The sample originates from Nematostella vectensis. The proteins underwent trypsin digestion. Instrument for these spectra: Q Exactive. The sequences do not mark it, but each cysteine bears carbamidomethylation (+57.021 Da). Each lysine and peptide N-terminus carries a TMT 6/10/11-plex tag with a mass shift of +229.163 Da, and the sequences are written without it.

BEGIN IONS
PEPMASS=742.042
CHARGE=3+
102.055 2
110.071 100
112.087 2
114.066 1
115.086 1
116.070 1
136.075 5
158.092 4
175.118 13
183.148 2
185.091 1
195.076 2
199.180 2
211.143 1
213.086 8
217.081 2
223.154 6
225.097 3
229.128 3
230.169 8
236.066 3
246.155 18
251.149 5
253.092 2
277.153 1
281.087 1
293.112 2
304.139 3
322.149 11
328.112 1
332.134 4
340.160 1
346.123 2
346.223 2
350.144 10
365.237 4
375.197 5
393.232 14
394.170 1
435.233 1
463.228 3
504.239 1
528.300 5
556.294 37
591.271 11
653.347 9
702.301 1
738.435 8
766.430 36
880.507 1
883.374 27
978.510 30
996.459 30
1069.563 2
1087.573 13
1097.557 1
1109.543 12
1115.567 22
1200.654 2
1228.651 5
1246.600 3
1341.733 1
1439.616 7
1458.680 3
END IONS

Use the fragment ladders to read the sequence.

The precursor is at m/z 742.042, its charge is 3+, and its neutral mass is 2223.104 Da.

y fragments, read from the C-terminus, starting with one water and one proton (19.018):
y1 175.118: +156.100 = R
y2 246.155: +71.037 = A
y3 375.197: +129.042 = E
y4 504.239: +129.042 = E
y5 591.271: +87.032 = S
y7 883.374: +292.103 = a gap that may be E + Y (this step gives no order)
y8 996.459: +113.085 = L/I
y9 1109.543: +113.084 = L/I
y10 1246.600: +137.057 = H
y12 1458.680: +212.080 = a gap that may be D + P (this step gives no order)
Delta (MH+ - last y): 765.43 = a gap of unknown composition

The b series goes from the N-terminus, and its starting value is a proton (1.007):
b1 393.232: +392.225 = Y with the terminal +229.16
b2 556.294: +163.062 = Y
b3 653.347: +97.053 = P
b4 766.430: +113.083 = L/I
b6 978.510: +212.080 = a gap that may be D + P (this step gives no order)
b7 1115.567: +137.057 = H
b8 1228.651: +113.084 = L/I
b9 1341.733: +113.082 = L/I

These singly charged ions give only part of the sequence: YYPL<gap 212.080>HLL<gap 292.103>SEEAR. L stands for leucine or isoleucine, which have the same mass.

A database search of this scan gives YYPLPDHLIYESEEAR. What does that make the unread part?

Gap 212.080 -> PD (212.080)
Gap 292.103 -> YE (292.106)
Peptide mass: 2223.105 Da (calculated).

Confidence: confident, 99%
Identified fragments:
- H immonium, 110.071
- b_2, 556.294
- b_4, 766.430
- b_6, 978.510
- y_8, 996.459
- y_7, 883.374
- b_7, 1115.567
- y_2, 246.155
- b_1, 393.232
- a_7, 1087.573
- y_1, 175.118
- y_9, 1109.543
- y_5, 591.271
- PDH internal, 350.144
- b_3, 653.347
- cleaved tag, 230.169
- a_4, 738.435
- PD internal, 213.086
- HL-CO internal, 223.154
- HL internal, 251.149
- a_2, 528.300
- b_8, 1228.651
- Y immonium, 136.075
- y_3, 375.197
- y_1-NH3, 158.092
- a_1, 365.237
- y_10, 1246.600
- LPDH internal, 463.228
- y_12, 1458.680
- DH-CO internal, 225.097
- y_2-NH3, 229.128
- a_8, 1200.654
- ESE internal, 346.123
- E immonium, 102.055
- ES internal, 217.081
- DH internal, 253.092
- PL-CO internal, 183.148
- YE internal, 293.112
- R-NH3 immonium, 112.087
- b_7-H2O, 1097.557
- y_6-H2O, 702.301
- y_4, 504.239
- PD-CO internal, 185.091
- b_9, 1341.733
- ESE-H2O internal, 328.112
- PL internal, 211.143
- IY internal, 277.153